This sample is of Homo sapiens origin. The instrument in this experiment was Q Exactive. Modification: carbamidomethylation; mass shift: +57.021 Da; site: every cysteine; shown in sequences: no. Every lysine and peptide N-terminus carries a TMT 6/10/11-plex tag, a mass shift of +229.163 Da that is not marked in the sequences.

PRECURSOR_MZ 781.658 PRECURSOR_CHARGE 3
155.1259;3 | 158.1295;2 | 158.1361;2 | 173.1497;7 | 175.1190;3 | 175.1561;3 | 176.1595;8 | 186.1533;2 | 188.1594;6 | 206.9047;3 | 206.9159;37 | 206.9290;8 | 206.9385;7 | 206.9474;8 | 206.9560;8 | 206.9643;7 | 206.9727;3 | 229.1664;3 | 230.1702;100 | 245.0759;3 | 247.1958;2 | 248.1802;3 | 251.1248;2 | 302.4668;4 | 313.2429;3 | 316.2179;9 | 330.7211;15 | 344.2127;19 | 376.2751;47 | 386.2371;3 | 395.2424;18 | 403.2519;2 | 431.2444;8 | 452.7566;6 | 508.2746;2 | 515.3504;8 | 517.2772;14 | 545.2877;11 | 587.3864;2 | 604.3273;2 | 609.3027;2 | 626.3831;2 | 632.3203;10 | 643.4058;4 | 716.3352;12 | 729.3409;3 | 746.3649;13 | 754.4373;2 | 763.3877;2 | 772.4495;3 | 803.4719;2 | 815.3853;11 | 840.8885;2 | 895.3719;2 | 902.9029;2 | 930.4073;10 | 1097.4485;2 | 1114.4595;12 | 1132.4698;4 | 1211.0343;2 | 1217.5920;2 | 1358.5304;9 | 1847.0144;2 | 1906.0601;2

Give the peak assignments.
376.28,y1
330.72,y3++
395.24,y4++
452.76,y5++
517.28,y6++
344.21,b1
431.24,b2
545.29,b3
632.32,b4
746.36,b5
515.35,y2-NH3
643.41,y3-NH3
772.45,y4-NH3
386.24,y4-H2O++
508.27,y6-H2O++
1217.59,y8-H3PO4
609.30,y8-H3PO4++
729.34,b5-NH3
815.39,b6-H3PO4
930.41,b7-H3PO4
316.22,a1
403.25,a2
604.33,a4
245.08,internal DE
230.17,cleaved tag

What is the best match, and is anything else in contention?
NSNSNS(ph)DS(ph)DEDEQRK, 0.99

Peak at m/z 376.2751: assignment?
m/z 376.2751 is due to y1, that is, the last residue (K), charge 1+.

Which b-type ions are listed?
b1, b2, b3, b4 and b5.

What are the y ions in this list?
y1, y3, y4, y5 and y6.